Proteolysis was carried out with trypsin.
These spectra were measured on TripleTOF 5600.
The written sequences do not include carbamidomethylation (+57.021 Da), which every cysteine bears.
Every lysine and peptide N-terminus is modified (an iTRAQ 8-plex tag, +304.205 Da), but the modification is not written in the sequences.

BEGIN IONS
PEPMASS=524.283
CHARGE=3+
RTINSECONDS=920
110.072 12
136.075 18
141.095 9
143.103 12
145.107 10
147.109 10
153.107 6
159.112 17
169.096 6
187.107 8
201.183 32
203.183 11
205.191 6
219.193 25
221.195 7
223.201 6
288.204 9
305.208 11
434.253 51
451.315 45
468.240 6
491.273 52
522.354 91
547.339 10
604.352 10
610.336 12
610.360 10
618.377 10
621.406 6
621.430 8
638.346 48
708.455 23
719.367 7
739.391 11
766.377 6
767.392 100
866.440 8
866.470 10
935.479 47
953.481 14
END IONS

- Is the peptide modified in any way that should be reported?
  No.

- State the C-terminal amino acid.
  Arginine, written R.

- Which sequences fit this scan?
  EIAAYDIQTSR
Assignment confidence: confident
Other candidates: none in contention

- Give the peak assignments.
  * 136.075 = immonium Y
* 434.253 = b1
* 468.240 = y8-H2O^2+
* 547.339 = b2
* 604.352 = y5
* 618.377 = b3
* 719.367 = y6
* 953.481 = y8

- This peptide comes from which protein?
  Ubiquitin thioesterase OTU (Ahy_A07g031298, A0A445C3I8), residues 116 to 126; number of other genes with the same peptide: 2.

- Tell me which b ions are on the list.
  b1, b2 and b3.

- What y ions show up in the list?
  y5, y6 and y8.

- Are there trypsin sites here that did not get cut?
  None were missed.